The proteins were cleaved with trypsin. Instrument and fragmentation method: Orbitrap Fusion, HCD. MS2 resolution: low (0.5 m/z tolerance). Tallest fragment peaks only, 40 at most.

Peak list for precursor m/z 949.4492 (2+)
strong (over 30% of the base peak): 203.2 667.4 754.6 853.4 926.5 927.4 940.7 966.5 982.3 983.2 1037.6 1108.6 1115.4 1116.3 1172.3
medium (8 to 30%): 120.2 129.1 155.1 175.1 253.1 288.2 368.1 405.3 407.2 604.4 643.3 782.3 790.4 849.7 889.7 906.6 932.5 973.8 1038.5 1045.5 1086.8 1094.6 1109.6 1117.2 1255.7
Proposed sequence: FKDHDFAAIADFDMVR (confident)
Mods: none
Molecular formula: C86H124N22O25S
Error: +0.5 ppm
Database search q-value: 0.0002
Residues the ladder does not order: F1-D3, H4-D5, F12-D13, M14-V15
Peak annotations: y1 +R (175.1) | y3 +MV (405.3) | y5 +FD (667.4) | y6 +D (782.3) | y7 +A (853.4) | y8 +I (966.5) | y9 +A (1037.6) | y10 +A (1108.6) | y11 +F (1255.7) | y13²⁺ +HD (754.6) | b5 (643.3) | b6 +F (790.4) | b8 +AA (932.5) | b9 +I (1045.5) | precursor-H2O²⁺ (940.7) | y9 isotope (1038.5) | y10 isotope (1109.6)